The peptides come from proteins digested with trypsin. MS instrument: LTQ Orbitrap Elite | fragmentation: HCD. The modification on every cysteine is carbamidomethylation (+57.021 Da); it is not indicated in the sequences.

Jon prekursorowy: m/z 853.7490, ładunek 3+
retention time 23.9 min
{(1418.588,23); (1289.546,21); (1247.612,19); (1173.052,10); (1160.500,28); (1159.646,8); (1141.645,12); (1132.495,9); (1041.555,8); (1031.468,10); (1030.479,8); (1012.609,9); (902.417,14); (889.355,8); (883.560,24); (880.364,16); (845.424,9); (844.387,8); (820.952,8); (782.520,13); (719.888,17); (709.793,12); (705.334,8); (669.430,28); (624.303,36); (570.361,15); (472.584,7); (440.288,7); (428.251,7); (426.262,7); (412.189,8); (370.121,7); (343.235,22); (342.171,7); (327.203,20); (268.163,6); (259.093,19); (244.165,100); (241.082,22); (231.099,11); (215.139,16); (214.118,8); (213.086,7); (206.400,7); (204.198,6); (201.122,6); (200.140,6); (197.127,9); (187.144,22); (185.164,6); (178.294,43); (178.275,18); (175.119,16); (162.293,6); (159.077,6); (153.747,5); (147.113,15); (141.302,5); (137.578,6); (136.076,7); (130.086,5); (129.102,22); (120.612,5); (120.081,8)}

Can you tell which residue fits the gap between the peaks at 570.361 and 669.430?
gap=99.069; residue=valine (V); residue mass=99.068

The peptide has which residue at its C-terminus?
Lysine, symbol K.

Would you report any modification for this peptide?
Nope.

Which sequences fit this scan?
LTDTERGEEEEEEETLVNIVPK (prob. 99%)

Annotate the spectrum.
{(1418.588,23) b12; (1289.546,21) b11; (1247.612,19) unassigned; (1173.052,10) y20++; (1160.500,28) b10; (1159.646,8) unassigned; (1141.645,12) y10; (1132.495,9) unassigned; (1041.555,8) unassigned; (1031.468,10) b9; (1030.479,8) unassigned; (1012.609,9) y9; (902.417,14) b8; (889.355,8) b15++; (883.560,24) y8; (880.364,16) b15-H2O++; (845.424,9) unassigned; (844.387,8) unassigned; (820.952,8) unassigned; (782.520,13) y7; (719.888,17) unassigned; (709.793,12) b12++; (705.334,8) unassigned; (669.430,28) y6; (624.303,36) unassigned; (570.361,15) y5; (472.584,7) unassigned; (440.288,7) int LVNI; (428.251,7) int TLVN; (426.262,7) unassigned; (412.189,8) unassigned; (370.121,7) unassigned; (343.235,22) y3; (342.171,7) unassigned; (327.203,20) int LVN; (268.163,6) unassigned; (259.093,19) int EE; (244.165,100) y2; (241.082,22) int EE-H2O; (231.099,11) int TE; (215.139,16) b2; (214.118,8) int VN; (213.086,7) int TE-H2O; (206.400,7) unassigned; (204.198,6) unassigned; (201.122,6) unassigned; (200.140,6) unassigned; (197.127,9) b2-H2O; (187.144,22) a2; (185.164,6) unassigned; (178.294,43) unassigned; (178.275,18) unassigned; (175.119,16) unassigned; (162.293,6) unassigned; (159.077,6) unassigned; (153.747,5) unassigned; (147.113,15) y1; (141.302,5) unassigned; (137.578,6) unassigned; (136.076,7) unassigned; (130.086,5) y1-NH3; (129.102,22) y1-H2O; (120.612,5) unassigned; (120.081,8) unassigned}